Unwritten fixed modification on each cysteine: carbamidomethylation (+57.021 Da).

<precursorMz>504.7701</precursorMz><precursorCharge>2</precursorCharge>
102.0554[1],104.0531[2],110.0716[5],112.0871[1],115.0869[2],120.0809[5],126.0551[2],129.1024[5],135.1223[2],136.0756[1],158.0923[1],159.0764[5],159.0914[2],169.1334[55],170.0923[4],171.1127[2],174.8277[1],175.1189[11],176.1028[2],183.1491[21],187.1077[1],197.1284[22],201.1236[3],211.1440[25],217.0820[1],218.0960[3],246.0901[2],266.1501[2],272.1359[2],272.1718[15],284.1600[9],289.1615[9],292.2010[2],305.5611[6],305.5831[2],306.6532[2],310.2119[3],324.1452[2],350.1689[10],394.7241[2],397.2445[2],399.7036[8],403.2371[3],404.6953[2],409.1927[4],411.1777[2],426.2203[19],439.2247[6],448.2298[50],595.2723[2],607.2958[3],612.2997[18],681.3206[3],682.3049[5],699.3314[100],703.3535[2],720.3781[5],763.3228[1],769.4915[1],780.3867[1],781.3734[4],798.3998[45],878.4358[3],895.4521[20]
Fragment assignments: y1 +R (175.1189) | y2 +N (289.1615) | y3 +H (426.2203) | y4 +W (612.2997) | y4++ (306.6532) | y5 +S (699.3314) | y5++ (350.1689) | y6 +V (798.3998) | y6++ (399.7036) | y7 +P (895.4521) | y7++ (448.2298) | b2 +LP (211.1440) | b3 +V (310.2119) | b4 +S (397.2445) | b6 +WH (720.3781) | y1-NH3 (158.0923) | y2-NH3 (272.1359) | y3-NH3 (409.1927) | y4-NH3 (595.2723) | y5-H2O (681.3206) | y5-NH3 (682.3049) | y6-H2O (780.3867) | y6-NH3 (781.3734) | y7-H2O++ (439.2247) | b3-H2O (292.2010) | a2 (183.1491) | internal PV-CO (169.1334) | internal VS (187.1077) | internal PV (197.1284) | internal PVS-H2O (266.1501) | internal PVS (284.1600) | internal WH (324.1452) | internal SWH (411.1777) | internal PVSWH (607.2958) | H immonium (110.0716) | R-NH3 immonium (112.0871) | W immonium (159.0914)
Suggested sequence: LPVSWHNR, 99%
Bonds covered: 7 of 7
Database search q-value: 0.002
Protein match: Lactadherin (Mfge8, P21956)
Residues: 446-453
Measured neutral mass: 1007.526 Da
Stretches of unproven order: none

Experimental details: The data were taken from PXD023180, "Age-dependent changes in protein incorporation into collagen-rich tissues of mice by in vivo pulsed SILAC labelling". Material from Mus musculus was analysed. Recorded for this sample: treatment: pulsed SILAC heavy lysine diet. Enzymatic digestion was performed using trypsin. Fragmentation used: HCD.